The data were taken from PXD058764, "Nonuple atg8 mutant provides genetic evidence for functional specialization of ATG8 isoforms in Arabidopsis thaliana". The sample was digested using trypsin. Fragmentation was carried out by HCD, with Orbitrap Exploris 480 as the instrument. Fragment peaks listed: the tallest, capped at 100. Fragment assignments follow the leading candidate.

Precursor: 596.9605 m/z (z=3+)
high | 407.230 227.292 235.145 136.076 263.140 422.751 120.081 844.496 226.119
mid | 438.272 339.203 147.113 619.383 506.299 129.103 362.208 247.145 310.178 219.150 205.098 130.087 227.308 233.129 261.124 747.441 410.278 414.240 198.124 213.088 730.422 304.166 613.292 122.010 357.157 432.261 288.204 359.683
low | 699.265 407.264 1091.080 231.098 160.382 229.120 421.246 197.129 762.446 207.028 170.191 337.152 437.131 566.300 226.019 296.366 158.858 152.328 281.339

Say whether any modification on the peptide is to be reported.
Yes, methylthio (MMTS) blocking on C6.

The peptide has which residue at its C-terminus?
Lysine [K].

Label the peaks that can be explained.
147.113: y1 +K, 310.178: y2 +Y, 407.230: y3 +P, 506.299: y4 +V, 619.383: y5 +L, 747.441: y6 +Q, 844.496: y7 +P, 422.751: y7^2+, 263.140: b2 +VY, 362.208: b3 +V, 566.300: b5 +FG, 129.103: y1-H2O, 130.087: y1-NH3, 730.422: y6-NH3, 414.240: y7-NH3^2+, 235.145: a2, 197.129: int VP, 198.124: int PQ-CO, 205.098: int FG, 207.028: int GC(mmts), 213.088: int TE-H2O, 219.150: int VF-CO, 226.119: int PQ, 231.098: int TE, 233.129: int PY-CO, 247.145: int VF, 261.124: int PY, 304.166: int VFG, 339.203: int PQL, 438.272: int PQLV, 120.081: imm(F), 136.076: imm(Y)

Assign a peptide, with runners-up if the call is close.
- VYVFGC(mmts)TEPQLVPYK	0.99

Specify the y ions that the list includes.
y1, y2, y3, y4, y5, y6 and y7.